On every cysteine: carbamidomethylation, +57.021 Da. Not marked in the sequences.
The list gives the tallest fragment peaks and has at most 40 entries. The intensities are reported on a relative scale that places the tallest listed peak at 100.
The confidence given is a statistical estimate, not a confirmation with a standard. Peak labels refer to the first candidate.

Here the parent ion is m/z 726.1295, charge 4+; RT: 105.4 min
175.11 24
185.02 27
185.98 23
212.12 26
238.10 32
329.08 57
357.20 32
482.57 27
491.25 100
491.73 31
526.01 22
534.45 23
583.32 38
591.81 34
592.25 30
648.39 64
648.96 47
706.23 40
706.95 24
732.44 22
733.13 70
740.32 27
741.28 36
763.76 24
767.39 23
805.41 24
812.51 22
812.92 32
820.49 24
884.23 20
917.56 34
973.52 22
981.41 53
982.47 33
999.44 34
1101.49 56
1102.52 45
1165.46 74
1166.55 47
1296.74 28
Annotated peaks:
y1+: 175.11
a3+: 329.08
b3+: 357.20
y8++: 491.25
y10++: 583.32
b11++: 591.81
b12++: 648.39
b14++: 732.44
b15++: 812.92
y7+: 884.23
b17++: 917.56
y8+: 981.41
y8+ 13C: 982.47
y10+: 1165.46
y10+ 13C: 1166.55
Candidate peptides:
- LSRPATITDKVIPACLPSPNYM(ox)VADR 0.90
PTMs: oxidation on M22
Formula: C126H209N35O39S2
Precursor mass error: +0.0 ppm
Share of listed intensity explained: 46%
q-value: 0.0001
Species: Mus musculus
Observed mass: 2900.489 Da

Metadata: Derived from Mus musculus. The digesting enzyme was trypsin. Expect fragment mass errors of up to 0.5 m/z.